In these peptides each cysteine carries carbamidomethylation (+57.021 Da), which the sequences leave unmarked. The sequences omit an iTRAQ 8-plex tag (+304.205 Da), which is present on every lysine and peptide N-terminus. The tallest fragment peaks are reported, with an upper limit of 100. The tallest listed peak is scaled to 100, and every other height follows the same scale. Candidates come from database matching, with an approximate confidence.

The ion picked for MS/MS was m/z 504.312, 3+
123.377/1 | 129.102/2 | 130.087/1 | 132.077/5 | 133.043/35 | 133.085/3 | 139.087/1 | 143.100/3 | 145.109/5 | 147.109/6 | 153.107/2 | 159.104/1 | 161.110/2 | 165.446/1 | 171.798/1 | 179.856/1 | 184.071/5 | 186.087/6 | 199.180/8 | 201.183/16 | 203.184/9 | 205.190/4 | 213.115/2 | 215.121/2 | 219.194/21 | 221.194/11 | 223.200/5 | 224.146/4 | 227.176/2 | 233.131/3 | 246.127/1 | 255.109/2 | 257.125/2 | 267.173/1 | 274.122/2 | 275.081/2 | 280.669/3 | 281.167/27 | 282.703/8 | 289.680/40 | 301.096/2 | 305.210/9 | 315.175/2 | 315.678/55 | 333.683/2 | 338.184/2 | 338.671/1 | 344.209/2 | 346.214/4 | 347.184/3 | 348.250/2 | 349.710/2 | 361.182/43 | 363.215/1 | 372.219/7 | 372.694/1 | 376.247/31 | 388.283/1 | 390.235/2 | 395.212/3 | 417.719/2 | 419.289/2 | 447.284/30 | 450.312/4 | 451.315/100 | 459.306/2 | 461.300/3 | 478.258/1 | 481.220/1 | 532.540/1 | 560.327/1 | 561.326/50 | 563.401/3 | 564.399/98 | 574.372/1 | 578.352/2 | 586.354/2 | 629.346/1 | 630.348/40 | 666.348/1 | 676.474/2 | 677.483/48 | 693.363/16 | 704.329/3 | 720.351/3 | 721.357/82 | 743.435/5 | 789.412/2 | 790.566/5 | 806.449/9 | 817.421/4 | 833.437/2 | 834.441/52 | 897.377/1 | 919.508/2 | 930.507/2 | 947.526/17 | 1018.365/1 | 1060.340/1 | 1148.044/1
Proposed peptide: AANCLLLK, 99%
Molecular formula: C53[13C]14H119N17[15N]2O17S | Calculated monoisotopic mass: 1509.9162 Da | Explained intensity: 60% | Cleavages seen: 7 of 7 | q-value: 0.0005 | Precursor neutral mass: 1509.914 Da | Stretches of unproven order: none
Identified fragments:
y_1 451.315
y_2 564.399
b_4 721.357
b_5 834.441
b_3 561.326
y_3 677.483
Imm-C(cam) 133.043
b_1 376.247
b_2 447.284
b_6 947.526
a_4 693.363
a_5 806.449
whole tag 305.210
int LL-CO 199.180
y_2^2+ 282.703
int AN 186.087
y_4 790.566
b_5-NH3 817.421
b_4-NH3 704.329
int LL 227.176
a_1 348.250
int NC 275.081
a_2 419.289
int CL 274.122
int CL-CO 246.127

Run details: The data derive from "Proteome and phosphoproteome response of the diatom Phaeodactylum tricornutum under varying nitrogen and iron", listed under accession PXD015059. Organism: Phaeodactylum tricornutum. The protease here was trypsin. Instrument of acquisition: LTQ Orbitrap Velos.